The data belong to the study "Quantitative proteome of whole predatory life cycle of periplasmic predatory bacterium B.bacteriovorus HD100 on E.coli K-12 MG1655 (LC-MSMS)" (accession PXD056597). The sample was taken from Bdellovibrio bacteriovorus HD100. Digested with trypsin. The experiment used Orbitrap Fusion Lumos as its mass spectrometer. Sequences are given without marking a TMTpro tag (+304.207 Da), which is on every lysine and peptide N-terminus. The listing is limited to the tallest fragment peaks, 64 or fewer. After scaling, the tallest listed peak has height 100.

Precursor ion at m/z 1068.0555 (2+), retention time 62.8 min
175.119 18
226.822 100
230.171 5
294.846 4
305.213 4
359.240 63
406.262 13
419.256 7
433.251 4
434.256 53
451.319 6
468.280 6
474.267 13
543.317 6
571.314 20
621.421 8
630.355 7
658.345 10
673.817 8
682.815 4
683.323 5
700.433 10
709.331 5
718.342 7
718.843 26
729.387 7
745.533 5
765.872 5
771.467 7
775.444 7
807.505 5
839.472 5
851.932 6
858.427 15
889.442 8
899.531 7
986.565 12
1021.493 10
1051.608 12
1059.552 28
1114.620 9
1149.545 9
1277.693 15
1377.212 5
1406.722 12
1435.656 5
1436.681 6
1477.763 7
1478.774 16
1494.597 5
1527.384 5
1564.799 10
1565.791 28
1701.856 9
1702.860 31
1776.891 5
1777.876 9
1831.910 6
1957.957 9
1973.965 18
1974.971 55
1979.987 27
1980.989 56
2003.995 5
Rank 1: EHSAEYQSQALIDLAR (confidence 99%)
Mods: only the fixed ones; Calculated mass: 2134.0979 Da; Precursor mass error: -0.7 ppm; Intensity explained: 46%; Bonds covered: 13 of 15; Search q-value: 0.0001; Source protein: 2-methylcitrate dehydratase (Bd2500, Q6MKA6); Precursor neutral mass: 2134.096 Da; Order not shown by the fragments: L14-A15
Peak annotations: 175.119 = y1 +R; 359.240 = y3 +LA; 474.267 = y4 +D; 700.433 = y6 +LI; 771.467 = y7 +A; 899.531 = y8 +Q; 986.565 = y9 +S; 1114.620 = y10 +Q; 1277.693 = y11 +Y; 1406.722 = y12 +E; 1477.763 = y13 +A; 1564.799 = y14 +S; 1701.856 = y15 +H; 434.256 = b1 +E; 571.314 = b2 +H; 658.345 = b3 +S; 729.387 = b4 +A; 858.427 = b5 +E; 1021.493 = b6 +Y; 1149.545 = b7 +Q; 682.815 = b9^2+ +SQ; 1435.656 = b10 +A; 718.342 = b10^2+; 1776.891 = b13 +LID; 673.817 = b9-H2O^2+; 709.331 = b10-H2O^2+; 765.872 = b11-H2O^2+; 406.262 = a1; 543.317 = a2; 630.355 = a3; 1059.552 = prec-NH3^2+; 305.213 = cleaved tag; 683.323 = b9^2+ 13C